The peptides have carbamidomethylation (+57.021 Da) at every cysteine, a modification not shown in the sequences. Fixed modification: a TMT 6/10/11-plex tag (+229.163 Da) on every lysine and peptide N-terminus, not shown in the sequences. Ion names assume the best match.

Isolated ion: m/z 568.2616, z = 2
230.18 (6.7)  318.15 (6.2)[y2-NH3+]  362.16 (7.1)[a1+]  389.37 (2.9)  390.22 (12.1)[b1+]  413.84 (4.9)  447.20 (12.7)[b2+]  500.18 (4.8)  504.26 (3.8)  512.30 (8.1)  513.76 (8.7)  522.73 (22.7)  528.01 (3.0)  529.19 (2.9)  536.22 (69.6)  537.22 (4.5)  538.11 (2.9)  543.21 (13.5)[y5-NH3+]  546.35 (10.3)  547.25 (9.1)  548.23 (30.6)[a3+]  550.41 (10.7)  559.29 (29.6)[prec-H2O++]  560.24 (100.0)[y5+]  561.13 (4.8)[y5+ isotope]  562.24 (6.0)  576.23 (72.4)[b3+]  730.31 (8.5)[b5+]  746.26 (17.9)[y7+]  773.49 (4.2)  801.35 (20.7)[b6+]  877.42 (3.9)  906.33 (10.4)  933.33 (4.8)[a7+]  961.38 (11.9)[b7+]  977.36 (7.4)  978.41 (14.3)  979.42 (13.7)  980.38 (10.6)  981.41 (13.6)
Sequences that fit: {"CGEPGACR": "99%"}
Elemental formula: C41[13C]4H75N14[15N]O15S2 | Theoretical neutral mass: 1134.5113 Da | Explained intensity: 58% | Cleavages seen: 6 of 7

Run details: Sample species: Rattus norvegicus. Conditions of this sample: strain: Han Wistar (RjHan:WI); time: 12 weeks on diet; diet: CDAA and CSAA animals mixed in one TMT plex. enzyme=trypsin. Acquisition details: instrument Orbitrap Fusion Lumos, fragmentation CID. MS2 resolution: low (0.5 m/z tolerance).